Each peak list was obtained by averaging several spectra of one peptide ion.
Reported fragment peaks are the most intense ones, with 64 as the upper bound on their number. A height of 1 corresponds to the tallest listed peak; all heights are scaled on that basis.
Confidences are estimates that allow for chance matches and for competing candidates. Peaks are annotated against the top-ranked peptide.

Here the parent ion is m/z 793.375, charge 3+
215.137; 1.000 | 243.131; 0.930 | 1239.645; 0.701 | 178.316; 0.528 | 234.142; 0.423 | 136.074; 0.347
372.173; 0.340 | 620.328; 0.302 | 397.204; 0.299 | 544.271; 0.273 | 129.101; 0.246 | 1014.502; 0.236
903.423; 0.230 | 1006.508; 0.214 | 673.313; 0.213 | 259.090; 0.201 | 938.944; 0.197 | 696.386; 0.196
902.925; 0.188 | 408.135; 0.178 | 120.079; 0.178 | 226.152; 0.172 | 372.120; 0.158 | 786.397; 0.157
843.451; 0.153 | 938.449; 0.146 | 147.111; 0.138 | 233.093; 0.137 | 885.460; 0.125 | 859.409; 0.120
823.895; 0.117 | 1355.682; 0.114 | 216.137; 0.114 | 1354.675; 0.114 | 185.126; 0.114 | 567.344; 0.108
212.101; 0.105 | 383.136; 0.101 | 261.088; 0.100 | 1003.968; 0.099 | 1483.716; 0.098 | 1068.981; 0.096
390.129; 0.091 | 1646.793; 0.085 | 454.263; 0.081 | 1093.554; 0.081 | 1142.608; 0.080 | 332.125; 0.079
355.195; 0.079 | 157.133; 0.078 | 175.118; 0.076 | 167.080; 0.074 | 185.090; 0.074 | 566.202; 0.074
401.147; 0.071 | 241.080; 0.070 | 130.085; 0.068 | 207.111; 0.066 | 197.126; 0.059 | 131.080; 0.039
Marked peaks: 147.111 -> y1; 234.142 -> y2; 397.204 -> y3; 544.271 -> y4; 673.313 -> y5; 786.397 -> y6; 885.460 -> y7; 1014.502 -> y8; 1142.608 -> y9; 1239.645 -> y10; 620.328 -> y10²⁺; 1354.675 -> y11; 1483.716 -> y12; 1646.793 -> y13; 823.895 -> y13²⁺; 859.409 -> y14²⁺; 902.925 -> y15²⁺; 938.449 -> y16²⁺; 1003.968 -> y17²⁺; 243.131 -> b2; 372.173 -> b3; 129.101 -> y1-H2O; 130.085 -> y1-NH3; 215.137 -> a2; 226.152 -> int. PK; 233.093 -> int. EM-CO; 241.080 -> int. EE-H2O; 259.090 -> int. EE; 261.088 -> int. EM; 332.125 -> int. EMA; 355.195 -> int. PKE; 372.120 -> int. EEM-H2O; 390.129 -> int. EEM; 408.135 -> int. YED; 454.263 -> int. PKEV; 567.344 -> int. PKEVI; 696.386 -> int. PKEVIE; 120.079 -> immonium F; 136.074 -> immonium Y; 216.137 -> a2 iso1; 903.423 -> y15²⁺ iso1; 938.944 -> y16²⁺ iso1; 1355.682 -> y11 iso1
Top candidate: IEEMASAYEDPKEVIEFYSK
ID confidence: very high
Mods: none | Molecular formula: C107H160N22O37S | Intensity explained: 82% | Cleavages seen: 18 of 19 | Species: Escherichia coli | Residues the ladder does not order: I1-E2

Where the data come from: Derived from Escherichia coli. Fragmented using HCD.